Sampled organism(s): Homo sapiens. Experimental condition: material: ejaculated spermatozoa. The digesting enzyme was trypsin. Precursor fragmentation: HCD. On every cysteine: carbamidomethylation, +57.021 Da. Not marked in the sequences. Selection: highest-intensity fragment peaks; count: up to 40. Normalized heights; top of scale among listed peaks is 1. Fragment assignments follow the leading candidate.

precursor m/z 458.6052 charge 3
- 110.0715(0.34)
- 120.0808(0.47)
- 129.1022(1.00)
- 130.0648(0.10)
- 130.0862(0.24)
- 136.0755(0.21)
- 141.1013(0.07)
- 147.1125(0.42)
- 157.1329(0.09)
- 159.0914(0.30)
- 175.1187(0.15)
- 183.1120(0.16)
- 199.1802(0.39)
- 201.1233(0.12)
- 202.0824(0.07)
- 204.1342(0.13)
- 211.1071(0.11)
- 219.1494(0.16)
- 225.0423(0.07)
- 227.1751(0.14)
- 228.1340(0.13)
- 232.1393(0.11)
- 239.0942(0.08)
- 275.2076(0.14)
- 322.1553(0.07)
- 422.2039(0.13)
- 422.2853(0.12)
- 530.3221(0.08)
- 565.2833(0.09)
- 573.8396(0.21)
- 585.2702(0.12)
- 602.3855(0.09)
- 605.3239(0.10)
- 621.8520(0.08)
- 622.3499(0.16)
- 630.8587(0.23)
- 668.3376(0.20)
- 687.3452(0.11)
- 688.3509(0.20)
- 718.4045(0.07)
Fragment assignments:
mz,ion
129.10,y1-H2O
130.09,y1-NH3
147.11,y1
211.11,b2-NH3
228.13,b2
275.21,y2
422.29,y7++
530.32,y9++
573.84,y10++
602.39,y5
621.85,y11-H2O++
622.35,y11-NH3++
630.86,y11++
What it could be:
1) LNSTDLKDVIKK - 99%
Molecular formula: C60H108N16O20
Intensity explained: 41%
Cleavages seen: 7 of 11
Species: Homo sapiens
Stretches of unproven order: T4-D5, L6-K7, D8-I10